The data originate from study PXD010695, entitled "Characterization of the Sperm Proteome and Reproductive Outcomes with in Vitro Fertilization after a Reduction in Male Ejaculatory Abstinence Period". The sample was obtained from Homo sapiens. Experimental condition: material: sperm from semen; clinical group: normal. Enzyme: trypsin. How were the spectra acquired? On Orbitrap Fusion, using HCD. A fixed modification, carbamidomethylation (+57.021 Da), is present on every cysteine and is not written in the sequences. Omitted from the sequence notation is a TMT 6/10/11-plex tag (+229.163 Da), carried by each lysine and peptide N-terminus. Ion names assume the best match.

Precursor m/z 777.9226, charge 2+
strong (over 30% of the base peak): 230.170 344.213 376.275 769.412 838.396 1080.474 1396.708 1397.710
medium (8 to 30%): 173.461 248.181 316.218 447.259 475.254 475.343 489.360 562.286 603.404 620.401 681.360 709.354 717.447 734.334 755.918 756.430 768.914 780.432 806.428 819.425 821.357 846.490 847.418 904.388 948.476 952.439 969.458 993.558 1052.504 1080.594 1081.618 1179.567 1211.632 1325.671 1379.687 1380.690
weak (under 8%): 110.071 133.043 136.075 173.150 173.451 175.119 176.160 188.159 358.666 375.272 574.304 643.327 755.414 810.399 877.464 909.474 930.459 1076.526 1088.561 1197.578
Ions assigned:
376.275: y1
475.343: y2
603.404: y3
717.447: y4
846.490: y5
993.558: y6
1080.594: y7
1211.632: y8
344.213: b1
475.254: b2
562.286: b3
709.354: b4
838.396: b5
952.439: b6
1179.567: b8
316.218: a1
447.259: a2
681.360: a4
810.399: a5
768.914: p-H2O++
769.412: p-NH3++
230.170: cleaved tag
Call: NMSFENQVK
Chance of being right: 99%
Next best: none close
Elemental formula: C62[13C]8H113N15[15N]2O20S
Precursor mass error: +1.9 ppm
Explained intensity: 55%
Cleavages seen: 8 of 8
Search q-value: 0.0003
Protein's organism: Homo sapiens
Order not fixed by the main ion series: none